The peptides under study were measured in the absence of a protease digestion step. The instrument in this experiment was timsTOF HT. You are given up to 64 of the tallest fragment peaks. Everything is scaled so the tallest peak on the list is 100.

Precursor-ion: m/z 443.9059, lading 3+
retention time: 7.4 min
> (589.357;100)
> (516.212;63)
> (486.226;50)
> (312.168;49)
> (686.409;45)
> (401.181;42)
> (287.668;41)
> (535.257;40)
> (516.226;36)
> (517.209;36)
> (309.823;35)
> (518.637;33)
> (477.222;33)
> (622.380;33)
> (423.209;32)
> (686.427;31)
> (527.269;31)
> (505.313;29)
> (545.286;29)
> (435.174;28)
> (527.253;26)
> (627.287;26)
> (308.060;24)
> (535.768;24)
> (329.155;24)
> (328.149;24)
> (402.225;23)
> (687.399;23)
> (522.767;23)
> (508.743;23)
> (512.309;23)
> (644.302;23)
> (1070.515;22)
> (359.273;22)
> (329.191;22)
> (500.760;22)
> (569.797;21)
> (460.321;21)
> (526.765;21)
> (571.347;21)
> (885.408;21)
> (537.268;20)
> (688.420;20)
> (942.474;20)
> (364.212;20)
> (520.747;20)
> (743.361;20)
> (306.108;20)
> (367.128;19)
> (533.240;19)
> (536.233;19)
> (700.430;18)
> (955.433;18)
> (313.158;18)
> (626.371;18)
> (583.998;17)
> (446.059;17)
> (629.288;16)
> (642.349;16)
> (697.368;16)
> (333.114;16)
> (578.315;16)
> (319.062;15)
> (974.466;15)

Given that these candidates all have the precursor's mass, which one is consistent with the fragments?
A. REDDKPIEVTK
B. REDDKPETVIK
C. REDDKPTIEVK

REDDKPETVIK, choice B. Tally of matched b and y ions: 5 for A, 9 for B and 5 for C.

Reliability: 0.99
Annotated peaks: 328.149 int PET, 401.181 b3, 460.321 y4, 477.222 b8-H2O++, 486.226 b8++, 516.212 b4, 527.253 b9-NH3++, 535.768 b9++, 571.347 y5-H2O, 589.357 y5, 644.302 b5, 686.409 y6, 1070.515 b9